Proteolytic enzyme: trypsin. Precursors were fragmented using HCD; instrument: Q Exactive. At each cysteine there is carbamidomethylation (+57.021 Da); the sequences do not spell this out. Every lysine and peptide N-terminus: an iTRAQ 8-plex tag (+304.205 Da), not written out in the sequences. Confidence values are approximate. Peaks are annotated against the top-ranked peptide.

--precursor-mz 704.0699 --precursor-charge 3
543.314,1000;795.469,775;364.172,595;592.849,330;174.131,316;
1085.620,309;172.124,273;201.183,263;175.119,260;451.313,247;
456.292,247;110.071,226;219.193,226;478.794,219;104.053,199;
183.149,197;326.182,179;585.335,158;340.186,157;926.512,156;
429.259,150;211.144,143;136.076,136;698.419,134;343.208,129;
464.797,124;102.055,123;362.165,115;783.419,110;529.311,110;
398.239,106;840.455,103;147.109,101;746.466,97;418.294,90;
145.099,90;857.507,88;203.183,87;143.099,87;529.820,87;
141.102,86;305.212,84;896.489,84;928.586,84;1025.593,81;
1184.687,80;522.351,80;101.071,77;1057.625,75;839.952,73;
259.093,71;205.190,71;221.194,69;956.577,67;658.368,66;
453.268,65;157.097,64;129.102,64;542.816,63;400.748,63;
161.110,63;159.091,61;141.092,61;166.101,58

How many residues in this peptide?
It has 16 residues.

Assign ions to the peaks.
y(1) +R = 175.119, y(3) +PA = 343.208, y(4) +L = 456.292, y(5) +E = 585.335, y(6) +L = 698.419, y(7) +P = 795.469, y(7)(2+) = 398.239, y(8) +M = 926.512, b(4)(2+) = 400.748, b(5) +G = 857.507, b(5)(2+) = 429.259, b(6) +V = 956.577, b(6)(2+) = 478.794, b(7) +E = 1085.620, b(7)(2+) = 543.314, b(8) +V = 1184.687, b(8)(2+) = 592.849, b(9)(2+) +M = 658.368, y(3)-NH3 = 326.182, a(6) = 928.586, a(7) = 1057.625, int. GV-CO = 129.102, int. GV = 157.097, int. LP-CO = 183.149, int. LP = 211.144, int. LPE = 340.186, int. PLEL = 453.268, immonium E = 102.055, immonium M = 104.053, intact tag = 305.212

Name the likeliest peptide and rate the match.
1. RLPEGVEVMPLELPAR (0.99)

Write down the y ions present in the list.
y1, y3, y4, y5, y6, y7 and y8.

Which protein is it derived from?
Thioesterase domain-containing protein (PCOR1329_LOCUS1279, A0ABN9PAI9, Prorocentrum cordatum), residues 54 to 69.

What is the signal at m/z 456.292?
That's y(4) at m/z 456.292, in other words the last 4 residues (LPAR), charge 1+.